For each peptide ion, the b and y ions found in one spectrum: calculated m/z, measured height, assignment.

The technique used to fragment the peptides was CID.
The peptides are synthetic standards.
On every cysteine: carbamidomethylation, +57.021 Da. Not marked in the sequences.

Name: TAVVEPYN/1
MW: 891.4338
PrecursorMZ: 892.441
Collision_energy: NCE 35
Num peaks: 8
296.124 6 y2
393.177 100 y3
500.271 17 b5
522.219 17 y4
597.324 4 b6
621.288 15 y5
720.356 8 y6
760.388 26 b7

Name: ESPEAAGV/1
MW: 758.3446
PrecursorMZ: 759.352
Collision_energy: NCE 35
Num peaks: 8
314.135 3 b3
317.182 2 y4
443.177 4 b4
514.214 23 b5
543.277 100 y6
585.251 89 b6
630.309 1 y7
642.273 48 b7

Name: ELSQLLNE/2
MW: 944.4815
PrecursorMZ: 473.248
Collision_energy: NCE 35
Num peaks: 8
148.060 9 y1
262.103 100 y2
375.187 12 y3
458.225 2 b4
571.309 3 b5
684.393 28 b6
798.436 9 b7
816.446 1 y7

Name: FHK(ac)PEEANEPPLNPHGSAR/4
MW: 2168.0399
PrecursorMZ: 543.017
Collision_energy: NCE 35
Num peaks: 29
312.664 1 y6++
316.839 2 y9+++
341.171 1 b5++
349.189 24 y10+++
369.686 1 y7++
405.693 4 b6++
430.218 5 y12+++
441.211 10 b7++
453.897 3 y13+++
455.240 2 b3
474.754 18 y9++
477.902 1 b12+++
496.911 1 y14+++
498.233 5 b8++
523.281 100 y10++
527.268 2 y5
562.754 32 b9++
572.276 1 y16+++
587.802 6 y11++
593.953 1 b15+++
611.280 2 b10++
624.321 1 y6
628.978 1 y17+++
644.823 11 y12++
680.342 2 y13++
681.336 2 b5
810.378 3 b6
881.415 4 b7
1124.501 3 b9